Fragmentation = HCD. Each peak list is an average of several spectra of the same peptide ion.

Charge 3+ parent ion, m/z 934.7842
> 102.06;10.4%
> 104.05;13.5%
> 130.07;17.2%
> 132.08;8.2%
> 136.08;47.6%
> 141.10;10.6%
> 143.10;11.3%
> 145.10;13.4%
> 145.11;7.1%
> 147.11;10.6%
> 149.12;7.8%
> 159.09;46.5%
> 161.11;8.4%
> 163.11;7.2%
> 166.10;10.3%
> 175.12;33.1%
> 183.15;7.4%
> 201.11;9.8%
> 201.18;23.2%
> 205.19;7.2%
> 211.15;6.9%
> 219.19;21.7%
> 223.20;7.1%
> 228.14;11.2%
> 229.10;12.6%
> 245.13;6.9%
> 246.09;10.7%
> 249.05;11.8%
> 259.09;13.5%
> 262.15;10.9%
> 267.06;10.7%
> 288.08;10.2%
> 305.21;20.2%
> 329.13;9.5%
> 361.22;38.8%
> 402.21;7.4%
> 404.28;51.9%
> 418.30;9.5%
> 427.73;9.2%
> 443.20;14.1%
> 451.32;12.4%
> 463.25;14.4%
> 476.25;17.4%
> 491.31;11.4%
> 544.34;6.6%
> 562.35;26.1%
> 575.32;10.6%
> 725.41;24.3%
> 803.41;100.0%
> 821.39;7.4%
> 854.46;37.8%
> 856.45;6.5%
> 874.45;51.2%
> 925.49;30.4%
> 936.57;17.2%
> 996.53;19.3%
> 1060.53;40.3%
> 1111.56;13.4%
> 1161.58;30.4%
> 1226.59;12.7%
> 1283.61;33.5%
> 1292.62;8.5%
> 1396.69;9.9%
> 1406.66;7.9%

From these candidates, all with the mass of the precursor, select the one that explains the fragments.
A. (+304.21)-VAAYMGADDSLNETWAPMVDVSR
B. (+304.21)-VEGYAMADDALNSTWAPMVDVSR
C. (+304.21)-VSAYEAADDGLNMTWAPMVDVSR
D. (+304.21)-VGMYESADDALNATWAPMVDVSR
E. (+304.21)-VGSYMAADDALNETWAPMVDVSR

C, that is, (+304.21)-VSAYEAADDGLNMTWAPMVDVSR.

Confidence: very high
Interpreted peaks:
175.12 → y(1)
262.15 → y(2)
361.22 → y(3)
476.25 → y(4)
575.32 → y(5)
803.41 → y(7)
402.21 → y(7)++
874.45 → y(8)
1060.53 → y(9)
1161.58 → y(10)
1292.62 → y(11)
1406.66 → y(12)
404.28 → b(1)
491.31 → b(2)
562.35 → b(3)
725.41 → b(4)
854.46 → b(5)
925.49 → b(6)
996.53 → b(7)
1111.56 → b(8)
1226.59 → b(9)
1283.61 → b(10)
1396.69 → b(11)
245.13 → y(2)-NH3
544.34 → b(3)-H2O
201.11 → internal PM-CO
228.14 → internal LN
229.10 → internal PM
246.09 → internal NM
288.08 → internal DDG
443.20 → internal PMVD
102.06 → E immonium
104.05 → M immonium
136.08 → Y immonium
159.09 → W immonium
305.21 → intact tag